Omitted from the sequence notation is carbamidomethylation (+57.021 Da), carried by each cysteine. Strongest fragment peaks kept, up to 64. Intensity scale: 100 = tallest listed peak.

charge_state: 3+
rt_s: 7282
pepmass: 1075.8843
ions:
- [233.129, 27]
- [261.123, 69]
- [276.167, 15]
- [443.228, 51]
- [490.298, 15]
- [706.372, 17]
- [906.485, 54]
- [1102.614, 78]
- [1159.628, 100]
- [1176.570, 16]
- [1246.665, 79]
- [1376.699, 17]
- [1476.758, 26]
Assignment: ELSSSASTSVNLPYLSLTESGPVSLSETITR
Estimated confidence: highly likely
Formula: C138H229N35O53
Calculated monoisotopic mass: 3224.6300 Da
Precursor error: +0.3 ppm
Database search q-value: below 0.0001
Precursor neutral mass: 3224.631 Da
Fragment assignments:
- int. PY-CO, 233.129
- int. PY, 261.123
- y2, 276.167
- y4, 490.298
- y6, 706.372
- y8, 906.485
- y10, 1102.614
- y11, 1159.628
- b12, 1176.570
- y12, 1246.665
- y14, 1476.758

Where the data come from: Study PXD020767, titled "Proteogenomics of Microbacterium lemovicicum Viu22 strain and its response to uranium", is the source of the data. Material from Microbacterium sp. LEw-1055 was analysed. Cleaved with trypsin. These spectra were measured on Q Exactive HF.